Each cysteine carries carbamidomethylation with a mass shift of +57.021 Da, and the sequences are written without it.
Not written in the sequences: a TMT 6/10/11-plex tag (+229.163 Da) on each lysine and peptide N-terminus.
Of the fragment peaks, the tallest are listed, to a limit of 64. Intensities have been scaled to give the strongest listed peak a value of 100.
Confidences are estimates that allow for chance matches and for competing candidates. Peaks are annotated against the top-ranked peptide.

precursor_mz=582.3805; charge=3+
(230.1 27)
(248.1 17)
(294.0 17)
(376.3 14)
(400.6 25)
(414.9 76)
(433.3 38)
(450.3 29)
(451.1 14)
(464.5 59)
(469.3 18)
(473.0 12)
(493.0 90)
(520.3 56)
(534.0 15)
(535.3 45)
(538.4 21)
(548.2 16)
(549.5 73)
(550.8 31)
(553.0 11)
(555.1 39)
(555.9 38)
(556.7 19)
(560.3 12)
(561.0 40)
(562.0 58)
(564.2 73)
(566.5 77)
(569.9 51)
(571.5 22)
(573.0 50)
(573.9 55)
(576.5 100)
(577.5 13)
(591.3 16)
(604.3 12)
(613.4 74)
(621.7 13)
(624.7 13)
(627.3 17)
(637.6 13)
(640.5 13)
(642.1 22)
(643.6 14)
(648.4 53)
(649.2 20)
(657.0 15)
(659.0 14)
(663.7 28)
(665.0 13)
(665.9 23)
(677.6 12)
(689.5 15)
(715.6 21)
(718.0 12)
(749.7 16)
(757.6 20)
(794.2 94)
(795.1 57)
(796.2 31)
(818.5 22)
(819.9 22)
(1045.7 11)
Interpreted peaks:
376.3 → y1
414.9 → b3++
433.3 → y2
464.5 → b4++
493.0 → b5++
520.3 → y3
549.5 → b6++
576.5 → precursor-H2O+++
591.3 → y4
613.4 → b8++
648.4 → y5
649.2 → y5 M+1
657.0 → b9++
818.5 → y7
1045.7 → y9
Best hit: KIQVGLGASGK (99%)
PTMs: only the fixed ones | Theoretical neutral mass: 1744.1179 Da | Precursor error: +1.0 ppm | Matched intensity: 35% | Backbone bonds with an ion: 9 of 10 | Source protein: Cullin-7 (CUL7, Q14999) | Species: Homo sapiens | Residues whose order the peaks leave open: K1-I2

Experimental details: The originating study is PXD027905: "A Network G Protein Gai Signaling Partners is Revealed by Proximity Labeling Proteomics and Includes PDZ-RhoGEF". The sample material stems from Homo sapiens. The digest was prepared with trypsin. The peptide ions were fragmented by CID; the mass spectrometer was Orbitrap Fusion. Fragment masses are of low resolution, good to about 0.5 m/z.